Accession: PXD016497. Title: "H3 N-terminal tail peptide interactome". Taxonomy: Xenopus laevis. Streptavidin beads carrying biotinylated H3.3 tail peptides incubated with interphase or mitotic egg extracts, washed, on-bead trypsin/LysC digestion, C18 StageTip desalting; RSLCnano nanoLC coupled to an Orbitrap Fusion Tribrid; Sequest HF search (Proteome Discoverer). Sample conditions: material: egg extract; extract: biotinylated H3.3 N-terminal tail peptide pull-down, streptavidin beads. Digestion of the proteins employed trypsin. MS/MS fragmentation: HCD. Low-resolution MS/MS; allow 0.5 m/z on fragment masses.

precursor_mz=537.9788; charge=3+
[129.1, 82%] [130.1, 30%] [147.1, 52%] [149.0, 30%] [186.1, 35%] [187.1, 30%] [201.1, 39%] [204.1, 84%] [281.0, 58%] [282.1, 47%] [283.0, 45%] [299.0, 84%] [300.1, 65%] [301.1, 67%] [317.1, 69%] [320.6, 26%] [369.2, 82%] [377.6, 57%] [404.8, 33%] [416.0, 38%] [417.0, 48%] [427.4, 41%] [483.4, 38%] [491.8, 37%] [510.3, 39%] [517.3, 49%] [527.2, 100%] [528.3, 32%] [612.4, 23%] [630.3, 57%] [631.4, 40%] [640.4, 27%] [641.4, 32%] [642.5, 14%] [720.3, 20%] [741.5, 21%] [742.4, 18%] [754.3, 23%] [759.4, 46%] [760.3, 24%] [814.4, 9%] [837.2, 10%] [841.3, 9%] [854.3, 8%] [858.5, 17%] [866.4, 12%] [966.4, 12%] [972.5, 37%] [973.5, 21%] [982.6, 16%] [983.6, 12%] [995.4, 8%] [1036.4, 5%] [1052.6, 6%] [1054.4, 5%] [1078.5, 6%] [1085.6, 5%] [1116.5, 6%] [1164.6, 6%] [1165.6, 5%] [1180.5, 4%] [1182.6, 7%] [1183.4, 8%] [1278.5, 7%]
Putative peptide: KFNHINVELSLLGK
Chance of being right: 99%
PTMs: none | Elemental formula: C74H122N20O20 | Monoisotopic mass: 1610.9144 Da | Precursor mass error: +0.1 ppm | Matched intensity: 48% | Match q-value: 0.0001 | Measured neutral mass: 1610.915 Da | Stretches of unproven order: K1-H4
Interpreted peaks:
129.1 → y1-H2O
147.1 → y1
186.1 → y2-H2O
204.1 → y2
317.1 → y3
320.6 → b5²⁺
377.6 → b6²⁺
427.4 → b7²⁺
491.8 → b8²⁺
517.3 → y5
527.2 → b4
528.3 → b4 13C
630.3 → y6
640.4 → b5
754.3 → b6
759.4 → y7
760.3 → y7 13C
858.5 → y8
972.5 → y9
973.5 → y9 13C
982.6 → b8
983.6 → b8 13C
1078.5 → b9-NH3
1085.6 → y10
1164.6 → b10-H2O
1165.6 → b10-H2O 13C
1182.6 → b10